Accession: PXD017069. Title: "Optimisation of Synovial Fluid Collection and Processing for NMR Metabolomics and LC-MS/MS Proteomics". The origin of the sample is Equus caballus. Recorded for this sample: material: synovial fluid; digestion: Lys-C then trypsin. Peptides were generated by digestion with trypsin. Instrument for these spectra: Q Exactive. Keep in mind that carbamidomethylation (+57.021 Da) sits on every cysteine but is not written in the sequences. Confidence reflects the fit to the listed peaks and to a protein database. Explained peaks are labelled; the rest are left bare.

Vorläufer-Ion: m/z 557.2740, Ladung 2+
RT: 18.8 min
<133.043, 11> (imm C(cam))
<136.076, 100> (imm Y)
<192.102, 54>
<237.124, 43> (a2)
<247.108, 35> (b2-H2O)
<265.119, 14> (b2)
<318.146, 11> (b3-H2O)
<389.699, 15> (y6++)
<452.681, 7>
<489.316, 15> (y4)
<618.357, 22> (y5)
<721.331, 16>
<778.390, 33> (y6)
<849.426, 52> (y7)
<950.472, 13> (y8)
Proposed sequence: YTACESVRK
ID confidence: fairly confident
Mods: only the fixed ones | Chemical formula: C46H76N14O16S | Mass error: +4.5 ppm | Bonds covered: 5 of 8 | Precursor neutral mass: 1112.533 Da | Residues whose order the peaks leave open: S6-K9